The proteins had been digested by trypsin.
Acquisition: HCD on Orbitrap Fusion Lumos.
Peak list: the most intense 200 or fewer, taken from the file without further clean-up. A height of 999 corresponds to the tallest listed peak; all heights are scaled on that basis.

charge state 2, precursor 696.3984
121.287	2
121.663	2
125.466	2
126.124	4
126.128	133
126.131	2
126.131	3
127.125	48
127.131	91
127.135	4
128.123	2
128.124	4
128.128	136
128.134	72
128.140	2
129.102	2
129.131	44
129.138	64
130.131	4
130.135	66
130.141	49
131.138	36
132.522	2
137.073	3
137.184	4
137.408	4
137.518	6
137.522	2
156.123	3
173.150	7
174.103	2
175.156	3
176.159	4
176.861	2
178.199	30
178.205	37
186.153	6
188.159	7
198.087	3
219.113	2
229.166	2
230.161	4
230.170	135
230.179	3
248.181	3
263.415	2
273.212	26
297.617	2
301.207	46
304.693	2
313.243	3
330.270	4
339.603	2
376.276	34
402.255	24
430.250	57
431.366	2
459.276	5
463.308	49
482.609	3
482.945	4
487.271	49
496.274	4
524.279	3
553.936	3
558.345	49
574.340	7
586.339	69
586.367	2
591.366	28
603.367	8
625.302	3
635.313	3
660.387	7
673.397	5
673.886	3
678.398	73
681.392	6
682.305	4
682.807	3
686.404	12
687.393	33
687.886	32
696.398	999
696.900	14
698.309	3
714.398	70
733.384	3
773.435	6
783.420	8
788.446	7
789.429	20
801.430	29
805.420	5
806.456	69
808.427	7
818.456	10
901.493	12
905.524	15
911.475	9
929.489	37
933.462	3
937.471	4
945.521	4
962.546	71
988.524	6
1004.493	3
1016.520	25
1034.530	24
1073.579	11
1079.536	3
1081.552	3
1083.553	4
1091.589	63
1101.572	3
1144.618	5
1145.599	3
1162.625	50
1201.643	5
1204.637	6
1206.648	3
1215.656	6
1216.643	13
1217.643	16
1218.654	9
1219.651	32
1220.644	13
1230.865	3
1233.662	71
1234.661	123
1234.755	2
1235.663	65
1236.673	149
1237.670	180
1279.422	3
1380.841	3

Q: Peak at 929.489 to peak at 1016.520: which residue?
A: Spacing 87.031 -> serine (S), residue mass 87.032.

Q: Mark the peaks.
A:
- 126.12: reporter ion
- 126.13: reporter ion
- 126.13: reporter ion
- 126.13: reporter ion
- 127.13: reporter ion
- 127.13: reporter ion
- 127.14: reporter ion
- 128.12: reporter ion
- 128.12: reporter ion
- 128.13: reporter ion
- 128.13: reporter ion
- 128.14: reporter ion
- 129.13: reporter ion
- 129.14: reporter ion
- 130.13: reporter ion
- 130.14: reporter ion
- 130.14: reporter ion
- 131.14: reporter ion
- 230.17: intact tag
- 273.21: a1+
- 301.21: b1+
- 376.28: y1+
- 402.26: a2+
- 430.25: b2+
- 459.28: a3+
- 463.31: y2+
- 487.27: b3+
- 558.35: a4+
- 574.34: y3-NH3+
- 586.34: b4+
- 591.37: y3+
- 660.39: y4-H2O+
- 678.40: y4+
- 686.40: a5+
- 687.39: precursor-H2O++
- 687.89: precursor-NH3++
- 696.40: precursor++
- 696.90: precursor++ isotope
- 714.40: b5+
- 773.44: a6+
- 783.42: b6-H2O+
- 788.45: y5-H2O+
- 789.43: y5-NH3+
- 801.43: b6+
- 806.46: y5+
- 901.49: a7+
- 905.52: y6+
- 911.48: b7-H2O+
- 929.49: b7+
- 945.52: y7-NH3+
- 962.55: y7+
- 988.52: a8+
- 1016.52: b8+
- 1073.58: y8-H2O+
- 1091.59: y8+

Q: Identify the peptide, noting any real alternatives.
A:
1. (tmt)-AEGVQSQSK(tmt): 99%

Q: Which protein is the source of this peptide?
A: Ribosome-binding protein 1 (Rrbp1, Q99PL5), residues 703 to 711.

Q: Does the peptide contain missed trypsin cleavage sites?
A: Count: 0.